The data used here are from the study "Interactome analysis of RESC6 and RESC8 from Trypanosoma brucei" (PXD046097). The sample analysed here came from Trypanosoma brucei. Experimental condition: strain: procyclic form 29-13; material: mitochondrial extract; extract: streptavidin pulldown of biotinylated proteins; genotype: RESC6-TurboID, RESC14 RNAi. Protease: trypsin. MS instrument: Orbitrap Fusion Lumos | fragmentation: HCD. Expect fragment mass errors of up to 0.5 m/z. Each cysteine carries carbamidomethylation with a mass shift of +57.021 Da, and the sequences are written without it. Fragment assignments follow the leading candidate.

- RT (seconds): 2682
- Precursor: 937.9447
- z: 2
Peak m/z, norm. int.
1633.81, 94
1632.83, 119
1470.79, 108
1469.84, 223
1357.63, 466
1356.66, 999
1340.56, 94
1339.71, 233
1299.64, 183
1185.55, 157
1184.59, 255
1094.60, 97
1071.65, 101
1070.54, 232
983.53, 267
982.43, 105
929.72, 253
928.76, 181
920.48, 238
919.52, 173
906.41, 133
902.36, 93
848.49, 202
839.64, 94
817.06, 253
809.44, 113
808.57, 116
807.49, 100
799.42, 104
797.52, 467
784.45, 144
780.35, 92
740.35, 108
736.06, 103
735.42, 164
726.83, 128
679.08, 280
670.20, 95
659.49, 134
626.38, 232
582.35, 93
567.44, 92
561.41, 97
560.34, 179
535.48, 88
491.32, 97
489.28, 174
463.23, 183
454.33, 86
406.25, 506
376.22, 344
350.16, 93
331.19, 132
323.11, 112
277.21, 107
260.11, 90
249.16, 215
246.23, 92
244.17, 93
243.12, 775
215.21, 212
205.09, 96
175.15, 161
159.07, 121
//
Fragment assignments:
175.15  y1 +R
376.22  y3 +SN
489.28  y4 +L
626.38  y5 +H
740.35  y6 +N
797.52  y7 +G
983.53  y8 +W
1070.54  y9 +S
1184.59  y10 +N
1299.64  y11 +D
1356.66  y12 +G
679.08  y12^2
1469.84  y13 +I
735.42  y13^2
1632.83  y14 +Y
817.06  y14^2
243.12  b2 +LE
406.25  b3 +Y
780.35  y7-NH3
215.21  a2
491.32  a4
159.07  imm(W)
1071.65  y9 iso1
1185.55  y10 iso1
1357.63  y12 iso1
1470.79  y13 iso1
1633.81  y14 iso1
What it could be: {"LEYIGDNSWGNHLSNR": "99%"}
Calculated mass: 1873.8707 Da
Cleavages seen: 13 of 15
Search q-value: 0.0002
From protein: RNA-editing complex protein nuclease, putative KREPB1 (KREPB1, Q4GZ50)
Taxon: Trypanosoma brucei
Observed mass: 1873.875 Da
Residues the ladder does not order: L1-E2, S14-N15